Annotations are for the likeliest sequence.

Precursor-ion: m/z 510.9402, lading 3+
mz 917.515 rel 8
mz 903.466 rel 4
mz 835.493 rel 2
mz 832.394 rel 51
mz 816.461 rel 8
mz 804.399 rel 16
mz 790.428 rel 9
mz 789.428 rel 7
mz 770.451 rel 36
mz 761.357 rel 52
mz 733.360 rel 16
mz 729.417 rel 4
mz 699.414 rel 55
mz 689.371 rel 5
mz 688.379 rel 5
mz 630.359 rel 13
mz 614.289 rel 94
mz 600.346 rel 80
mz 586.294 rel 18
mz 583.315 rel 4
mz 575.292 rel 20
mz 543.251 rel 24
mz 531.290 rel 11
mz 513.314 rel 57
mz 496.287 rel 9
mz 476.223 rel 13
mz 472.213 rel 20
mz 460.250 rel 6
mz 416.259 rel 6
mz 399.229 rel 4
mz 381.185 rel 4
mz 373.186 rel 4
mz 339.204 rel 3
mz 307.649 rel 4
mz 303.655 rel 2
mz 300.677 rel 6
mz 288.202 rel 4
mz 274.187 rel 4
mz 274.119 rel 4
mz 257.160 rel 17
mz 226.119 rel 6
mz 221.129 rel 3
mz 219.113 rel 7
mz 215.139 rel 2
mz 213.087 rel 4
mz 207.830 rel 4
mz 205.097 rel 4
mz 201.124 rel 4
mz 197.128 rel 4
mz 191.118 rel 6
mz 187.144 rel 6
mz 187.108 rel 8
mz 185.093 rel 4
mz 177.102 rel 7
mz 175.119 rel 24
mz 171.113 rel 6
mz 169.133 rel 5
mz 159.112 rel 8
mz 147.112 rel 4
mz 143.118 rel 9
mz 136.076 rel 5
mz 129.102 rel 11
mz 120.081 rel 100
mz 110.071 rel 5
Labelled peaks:
  175.119 y1 +R
  288.202 y2 +I
  416.259 y3 +Q
  513.314 y4 +P
  257.160 y4 2+
  600.346 y5 +S
  300.677 y5 2+
  699.414 y6 +V
  770.451 y7 +A
  917.515 y8 +F
  472.213 b4
  543.251 b5 +A
  614.289 b6 +A
  307.649 b6 2+
  761.357 b7 +F
  381.185 b7 2+
  832.394 b8 +A
  496.287 y4-NH3
  583.315 y5-NH3
  586.294 a6
  733.360 a7
  804.399 a8
  143.118 internal AV-CO
  159.112 internal VS-CO
  171.113 internal AV
  185.093 internal SP
  187.108 internal VS
  191.118 internal AF-CO
  219.113 internal AF
  226.119 internal PQ
  339.204 internal PQI
  120.081 imm F
Suggested sequence: RAEDAAFAVSPQIR
Assignment confidence: secure, 99%
Theoretical neutral mass: 1529.7950 Da; Share of listed intensity explained: 80%; Bond coverage: 10 of 13; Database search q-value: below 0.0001; Measured neutral mass: 1529.799 Da; Order taken from the database: R1-D4

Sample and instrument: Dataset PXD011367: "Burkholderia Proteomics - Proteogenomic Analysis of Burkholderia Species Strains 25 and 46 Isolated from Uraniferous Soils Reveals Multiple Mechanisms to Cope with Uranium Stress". Organism of origin: Burkholderia sp. H5.7(2011). Sample conditions: strain: SRS-46; genome: SAMN08567954; material: cells; treatment: uranyl nitrate; dose: 1000 µM uranium; time: 1 day; medium: 4 M medium with 0.04% yeast extract. Peptides were generated by digestion with trypsin. The spectra were recorded on Q Exactive.